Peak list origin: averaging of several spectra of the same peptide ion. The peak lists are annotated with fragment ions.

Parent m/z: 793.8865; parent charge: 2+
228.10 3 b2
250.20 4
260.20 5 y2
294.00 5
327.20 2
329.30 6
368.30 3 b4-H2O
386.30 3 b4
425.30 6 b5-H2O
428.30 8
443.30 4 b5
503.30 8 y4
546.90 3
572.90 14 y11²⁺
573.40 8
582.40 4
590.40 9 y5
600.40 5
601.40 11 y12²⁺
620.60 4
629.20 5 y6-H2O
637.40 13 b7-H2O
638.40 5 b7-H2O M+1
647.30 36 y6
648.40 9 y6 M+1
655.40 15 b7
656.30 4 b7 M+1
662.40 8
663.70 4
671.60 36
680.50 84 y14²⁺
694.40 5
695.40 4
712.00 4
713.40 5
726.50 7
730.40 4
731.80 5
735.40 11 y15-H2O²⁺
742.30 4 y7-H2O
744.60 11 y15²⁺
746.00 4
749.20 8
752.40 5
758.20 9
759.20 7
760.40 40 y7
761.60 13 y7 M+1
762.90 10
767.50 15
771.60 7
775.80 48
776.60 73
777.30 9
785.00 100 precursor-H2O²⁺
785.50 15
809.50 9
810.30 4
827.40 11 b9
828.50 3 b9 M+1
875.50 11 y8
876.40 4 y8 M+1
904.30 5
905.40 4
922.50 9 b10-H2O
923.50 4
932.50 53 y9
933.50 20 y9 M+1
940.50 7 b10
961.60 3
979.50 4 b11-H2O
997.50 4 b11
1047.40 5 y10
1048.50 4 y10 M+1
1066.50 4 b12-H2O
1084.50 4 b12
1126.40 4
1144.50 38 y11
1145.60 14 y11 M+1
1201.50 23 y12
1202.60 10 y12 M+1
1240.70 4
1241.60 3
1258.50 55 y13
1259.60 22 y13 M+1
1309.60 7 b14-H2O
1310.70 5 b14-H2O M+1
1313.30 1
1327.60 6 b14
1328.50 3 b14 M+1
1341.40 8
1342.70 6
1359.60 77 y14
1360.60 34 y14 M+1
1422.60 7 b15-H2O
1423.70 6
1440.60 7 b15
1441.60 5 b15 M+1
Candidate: VQTGGPDGDLGSNEIK (high)
Mods: none | Backbone bonds with an ion: 14 of 15 | Protein: Probable NAD-specific glutamate dehydrogenase (gdh2, Q9USN5) | Protein's organism: Schizosaccharomyces pombe | Order taken from the database: N13-E14

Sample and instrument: The sample material stems from Schizosaccharomyces pombe. The technique used to fragment the peptides was CID. Fragments were measured at unit resolution, so match them within 0.5 m/z.